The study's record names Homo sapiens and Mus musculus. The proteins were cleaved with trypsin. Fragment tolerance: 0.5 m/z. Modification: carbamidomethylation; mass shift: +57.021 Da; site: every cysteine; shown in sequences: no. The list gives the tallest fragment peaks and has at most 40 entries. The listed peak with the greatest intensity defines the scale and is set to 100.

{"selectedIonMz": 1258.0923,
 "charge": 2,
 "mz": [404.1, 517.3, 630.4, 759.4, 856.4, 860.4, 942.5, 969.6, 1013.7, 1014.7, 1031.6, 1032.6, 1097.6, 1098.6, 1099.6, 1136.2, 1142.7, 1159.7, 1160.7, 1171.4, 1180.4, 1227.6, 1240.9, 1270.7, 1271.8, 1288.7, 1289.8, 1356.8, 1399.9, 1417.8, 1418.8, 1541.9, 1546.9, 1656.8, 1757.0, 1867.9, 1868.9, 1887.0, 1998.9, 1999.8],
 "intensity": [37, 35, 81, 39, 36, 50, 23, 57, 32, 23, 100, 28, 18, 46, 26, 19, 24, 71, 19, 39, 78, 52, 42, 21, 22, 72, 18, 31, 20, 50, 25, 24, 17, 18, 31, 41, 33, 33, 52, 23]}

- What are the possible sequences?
  (carb)-IAQLEEELEEEQGNTELINDR [highly likely, 85%]; else another sequence or form [less likely, 15%]

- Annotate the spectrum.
  404.1 -> y3 | 517.3 -> y4 | 630.4 -> y5 | 759.4 -> y6 | 860.4 -> y7 | 1031.6 -> y9 | 1159.7 -> y10 | 1288.7 -> y11 | 1417.8 -> y12 | 1546.9 -> y13 | 1180.4 -> y20++ | 856.4 -> b7 | 969.6 -> b8 | 1098.6 -> b9 | 1227.6 -> b10 | 1356.8 -> b11 | 1541.9 -> b13 | 1757.0 -> b15 | 1998.9 -> b17 | 1142.7 -> y10-NH3 | 1270.7 -> y11-H2O | 1271.8 -> y11-NH3 | 1867.9 -> b16-H2O | 1032.6 -> y9 isotope | 1099.6 -> b9 isotope | 1160.7 -> y10 isotope | 1289.8 -> y11 isotope | 1418.8 -> y12 isotope | 1868.9 -> b16-H2O isotope | 1999.8 -> b17 isotope

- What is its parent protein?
  Myosin-9 (MYH9, P35579, Homo sapiens), residues 1731 to 1751 (not unique: other genes encoding it, 1).

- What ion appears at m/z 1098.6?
  m/z: 1098.6 | Ion: b9 | Description: the first 9 residues (IAQLEEELE), charge 1+